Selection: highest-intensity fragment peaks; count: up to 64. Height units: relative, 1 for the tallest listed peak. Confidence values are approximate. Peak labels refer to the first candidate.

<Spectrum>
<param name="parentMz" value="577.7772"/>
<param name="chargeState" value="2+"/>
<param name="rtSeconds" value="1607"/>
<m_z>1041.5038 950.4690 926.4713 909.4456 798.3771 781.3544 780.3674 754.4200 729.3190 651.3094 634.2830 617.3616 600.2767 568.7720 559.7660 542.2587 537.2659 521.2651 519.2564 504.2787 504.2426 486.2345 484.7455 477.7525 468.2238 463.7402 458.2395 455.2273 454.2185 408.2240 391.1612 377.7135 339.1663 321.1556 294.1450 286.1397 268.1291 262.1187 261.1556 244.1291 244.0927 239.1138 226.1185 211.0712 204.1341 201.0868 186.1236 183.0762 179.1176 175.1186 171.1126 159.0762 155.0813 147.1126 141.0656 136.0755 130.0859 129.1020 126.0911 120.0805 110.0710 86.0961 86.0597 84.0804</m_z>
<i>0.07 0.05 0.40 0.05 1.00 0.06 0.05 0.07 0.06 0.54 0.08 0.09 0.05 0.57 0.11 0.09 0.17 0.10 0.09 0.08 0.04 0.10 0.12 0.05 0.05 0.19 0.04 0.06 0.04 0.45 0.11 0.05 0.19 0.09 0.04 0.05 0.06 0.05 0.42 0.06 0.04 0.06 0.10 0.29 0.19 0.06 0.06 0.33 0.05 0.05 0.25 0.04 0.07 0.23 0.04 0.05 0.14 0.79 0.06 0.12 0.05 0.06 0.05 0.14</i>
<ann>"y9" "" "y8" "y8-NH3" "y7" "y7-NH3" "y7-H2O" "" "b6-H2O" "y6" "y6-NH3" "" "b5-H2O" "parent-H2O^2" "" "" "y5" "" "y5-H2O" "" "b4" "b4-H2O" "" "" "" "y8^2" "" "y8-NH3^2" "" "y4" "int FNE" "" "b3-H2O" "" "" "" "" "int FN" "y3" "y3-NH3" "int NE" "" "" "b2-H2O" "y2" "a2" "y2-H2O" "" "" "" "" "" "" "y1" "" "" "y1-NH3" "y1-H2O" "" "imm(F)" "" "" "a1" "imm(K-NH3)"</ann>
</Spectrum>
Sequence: [+42.0106]-ADKFNEFGGK 0.90
Mods: acetylation on the N-terminus | Molecular formula: C52H75N13O17 | Error: -0.5 ppm | Cleavages seen: 9 of 9 | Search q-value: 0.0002 | Order not fixed by the main ion series: none

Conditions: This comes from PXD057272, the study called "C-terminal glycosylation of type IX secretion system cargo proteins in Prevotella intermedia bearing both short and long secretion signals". The origin of the sample is Prevotella intermedia ATCC 25611 = DSM 20706. Digestion enzyme: trypsin. The data come from Orbitrap Fusion Lumos.